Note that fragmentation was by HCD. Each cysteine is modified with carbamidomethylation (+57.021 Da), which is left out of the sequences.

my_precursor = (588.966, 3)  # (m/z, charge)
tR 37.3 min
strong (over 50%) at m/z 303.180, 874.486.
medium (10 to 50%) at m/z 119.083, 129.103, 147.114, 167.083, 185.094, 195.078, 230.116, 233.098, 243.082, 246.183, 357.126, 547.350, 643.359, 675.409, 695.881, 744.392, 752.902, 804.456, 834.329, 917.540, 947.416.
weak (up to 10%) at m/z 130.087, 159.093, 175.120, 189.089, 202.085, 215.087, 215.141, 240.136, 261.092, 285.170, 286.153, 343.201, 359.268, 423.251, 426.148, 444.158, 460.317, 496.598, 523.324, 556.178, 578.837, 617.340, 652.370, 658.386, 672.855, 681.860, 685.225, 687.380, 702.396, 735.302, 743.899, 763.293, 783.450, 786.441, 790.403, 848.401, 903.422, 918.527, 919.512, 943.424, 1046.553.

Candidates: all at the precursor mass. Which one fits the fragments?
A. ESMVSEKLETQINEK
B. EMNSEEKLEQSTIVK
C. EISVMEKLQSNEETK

B = EMNSEEKLEQSTIVK.

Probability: 99%
Peak identities: y1-H2O at 129.103, y1-NH3 at 130.087, y1 at 147.114, a2 at 233.098, b2-H2O at 243.082, y2 at 246.183, b2 at 261.092, b3-H2O at 357.126, y3 at 359.268, b4-H2O at 444.158, y4 at 460.317, y9 2+ at 523.324, y5 at 547.350, y10-H2O 2+ at 578.837, y11-H2O 2+ at 643.359, y11 2+ at 652.370, y6-NH3 at 658.386, y6 at 675.409, y12 2+ at 695.881, y13-H2O 2+ at 743.899, y13-NH3 2+ at 744.392, y13 2+ at 752.902, y7-H2O at 786.441, y7 at 804.456, y8 at 917.540, b8-H2O at 943.424